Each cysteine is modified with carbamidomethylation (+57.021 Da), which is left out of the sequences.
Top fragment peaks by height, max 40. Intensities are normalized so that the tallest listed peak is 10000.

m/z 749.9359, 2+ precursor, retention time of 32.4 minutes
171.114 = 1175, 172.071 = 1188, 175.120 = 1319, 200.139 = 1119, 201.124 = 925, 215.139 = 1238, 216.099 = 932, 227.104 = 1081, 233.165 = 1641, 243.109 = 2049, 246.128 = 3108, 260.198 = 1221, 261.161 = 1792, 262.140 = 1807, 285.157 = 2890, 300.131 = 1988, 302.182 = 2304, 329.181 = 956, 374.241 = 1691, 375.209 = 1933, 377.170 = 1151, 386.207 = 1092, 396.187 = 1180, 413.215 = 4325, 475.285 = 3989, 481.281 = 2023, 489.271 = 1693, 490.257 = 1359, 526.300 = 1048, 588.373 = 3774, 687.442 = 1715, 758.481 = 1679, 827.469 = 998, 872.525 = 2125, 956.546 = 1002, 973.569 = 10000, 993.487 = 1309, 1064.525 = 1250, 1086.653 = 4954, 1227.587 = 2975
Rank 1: IGNQITNAVITNLK, probability 99%
Mods: none
Share of listed intensity explained: 64%
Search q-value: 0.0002
Residues the ladder does not order: I1-G2, L13-K14
Fragment annotation:
b2	171.114
internal-GN	172.071
internal-IT	215.139
internal-TN	216.099
internal-NQ	243.109
y2	260.198
b3	285.157
internal-GNQ	300.131
internal-ITN	329.181
y3	374.241
internal-TNAV	386.207
b4-NH3	396.187
b4	413.215
y4	475.285
b5	526.300
y5	588.373
y6	687.442
y7	758.481
y8	872.525
y9-NH3	956.546
y9	973.569
y10	1086.653

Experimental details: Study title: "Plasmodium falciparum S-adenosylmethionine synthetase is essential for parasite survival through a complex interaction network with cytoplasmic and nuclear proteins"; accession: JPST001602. Sample conditions: organism: Plasmodium falciparum; strain: NF54; extract: streptavidin pull-down of biotinylated proteins; method: nanoLC-MS/MS Orbitrap Exploris 480 DDA positive mode. Protease used: trypsin. Spectra were acquired by HCD fragmentation.